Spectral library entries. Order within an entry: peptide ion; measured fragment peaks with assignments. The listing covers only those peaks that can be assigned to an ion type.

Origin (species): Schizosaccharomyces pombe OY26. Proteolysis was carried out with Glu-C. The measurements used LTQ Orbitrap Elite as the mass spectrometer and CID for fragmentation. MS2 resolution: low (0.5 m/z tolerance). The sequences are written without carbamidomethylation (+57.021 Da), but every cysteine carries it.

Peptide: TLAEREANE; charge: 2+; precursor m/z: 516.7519
{187.09, 49} a2, {215.04, 27} b2, {245.03, 6} y2-NH3, {258.10, 4} a3, {262.01, 11} y2, {409.92, 8} y7++,
{415.13, 3} b4, {618.42, 10} y5, {619.25, 4} y5 iso1, {700.32, 6} b6, {730.28, 9} y6-NH3, {747.29, 15} y6,
{748.33, 6} y6 iso1, {754.34, 4} b7-NH3, {771.34, 26} b7, {772.32, 12} b7 iso1, {800.28, 5} y7-H2O, {801.31, 16} y7-NH3,
{802.34, 4} y7-NH3 iso1, {818.36, 100} y7, {819.32, 34} y7 iso1, {885.39, 15} b8
Estimated confidence: 99%

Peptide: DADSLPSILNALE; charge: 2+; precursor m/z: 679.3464
{261.21, 2} y2, {371.12, 4} b4-H2O, {389.12, 3} b4, {446.22, 3} y4, {474.22, 2} a5, {484.15, 19} b5-H2O,
{502.21, 20} b5, {559.35, 17} y5, {599.50, 3} b6, {781.52, 9} b8-H2O, {799.51, 15} b8, {839.56, 2} y8-NH3,
{856.43, 100} y8, {912.40, 5} b9, {1026.62, 2} b10, {1097.51, 9} b11, {1210.55, 9} b12
Estimated confidence: 99%

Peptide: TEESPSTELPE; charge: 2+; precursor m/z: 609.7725
{231.13, 5} b2, {245.00, 78} y2, {358.11, 15} y3, {429.05, 7} b4-H2O, {447.09, 15} b4, {544.01, 8} b5,
{772.30, 35} y7, {843.20, 5} b8-H2O, {861.19, 18} b8, {974.35, 100} b9
Estimated confidence: 99%

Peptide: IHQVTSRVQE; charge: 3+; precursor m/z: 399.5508
{130.07, 3} y1-H2O, {147.95, 11} y1, {251.13, 6} b2, {276.23, 14} y2, {290.14, 27} b5++, {360.30, 4} y6++,
{411.82, 6} b7++, {461.30, 13} b8++ or b4-NH3, {478.29, 10} b4, {479.37, 2} b4 iso1, {525.45, 100} b9++, {601.36, 12} y5-NH3,
{602.23, 2} y5-NH3 iso1, {618.34, 11} y5, {619.31, 2} y5 iso1, {666.29, 2} b6, {719.43, 2} y6
Estimated confidence: 99%

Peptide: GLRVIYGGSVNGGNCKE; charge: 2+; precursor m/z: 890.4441
{327.15, 34} b3, {398.27, 15} a4, {426.30, 22} b4, {436.34, 14} y3, {511.37, 39} y10++, {539.38, 69} b5,
{540.51, 12} b5 iso1, {607.23, 11} y5, {664.33, 27} y6, {674.48, 44} a6, {702.44, 100} b6, {703.44, 29} b6 iso1,
{759.50, 31} b7, {760.52, 15} b7 iso1, {761.34, 23} y7-NH3, {778.37, 41} y7, {816.54, 35} b8, {817.44, 23} b8 iso1,
{903.52, 31} b9, {904.71, 12} b9 iso1, {1002.65, 89} b10, {1003.63, 30} b10 iso1, {1021.51, 14} y10, {1078.51, 58} y11,
{1079.51, 16} y11 iso1, {1116.68, 95} b11, {1117.70, 49} b11 iso1, {1173.69, 32} b12, {1174.85, 12} b12 iso1, {1224.58, 11} y12-NH3,
{1230.77, 39} b13, {1231.86, 15} b13 iso1, {1241.63, 46} y12, {1242.71, 18} y12 iso1, {1327.76, 14} b14-NH3, {1344.84, 64} b14,
{1345.86, 35} b14 iso1, {1453.81, 10} y14, {1504.87, 34} b15
Estimated confidence: 99%